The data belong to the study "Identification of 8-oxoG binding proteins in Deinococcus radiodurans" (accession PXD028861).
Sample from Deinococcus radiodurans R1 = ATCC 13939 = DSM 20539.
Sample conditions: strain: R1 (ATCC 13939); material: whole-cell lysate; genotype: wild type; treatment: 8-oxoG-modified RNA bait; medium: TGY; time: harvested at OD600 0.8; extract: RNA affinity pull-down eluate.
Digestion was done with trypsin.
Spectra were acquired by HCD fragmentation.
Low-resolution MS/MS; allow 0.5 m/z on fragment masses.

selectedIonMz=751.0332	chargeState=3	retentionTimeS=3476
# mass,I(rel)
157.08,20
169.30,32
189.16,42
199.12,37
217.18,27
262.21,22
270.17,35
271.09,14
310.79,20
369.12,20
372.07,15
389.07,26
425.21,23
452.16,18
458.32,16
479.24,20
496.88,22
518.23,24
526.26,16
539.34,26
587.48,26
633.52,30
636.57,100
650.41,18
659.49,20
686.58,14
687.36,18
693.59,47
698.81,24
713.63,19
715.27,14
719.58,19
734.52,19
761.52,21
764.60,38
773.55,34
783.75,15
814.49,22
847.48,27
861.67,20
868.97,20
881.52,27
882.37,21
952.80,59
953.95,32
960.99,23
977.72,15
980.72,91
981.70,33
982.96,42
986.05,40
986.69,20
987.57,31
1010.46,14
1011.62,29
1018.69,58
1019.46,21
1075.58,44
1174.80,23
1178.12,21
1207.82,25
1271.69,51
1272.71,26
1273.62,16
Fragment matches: 262.21 y2, 425.21 y3, 526.26 y4, 814.49 y6, 1075.58 y8, 1271.69 y10, 636.57 y10^2, 868.97 y14^2, 982.96 y17^2, 217.18 b2, 881.52 b9, 980.72 b10, 539.34 b11^2, 719.58 b14^2, 783.75 b15^2, 986.69 b18-H2O^2, 189.16 a2, 981.70 b10 M+1, 1272.71 y10 M+1
Peptide matches:
1) DTAGAVRPLVPVNM[Oxidation]QC[Carbamidomethyl]TYDK | high, 99%
Modifications: oxidation on M14 and carbamidomethylation on C16
Molecular formula: C95H155N27O32S2
Precursor error: +0.2 ppm
Explained intensity: 37%
Bond coverage: 12 of 19
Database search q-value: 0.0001
Protein: Uncharacterized protein (DR_1212, Q9RV18)
Protein positions: 133-152
Precursor neutral mass: 2250.078 Da
Residues the ladder does not order: D1-T2, G4-V6, R7-L9, N13-M14, D19-K20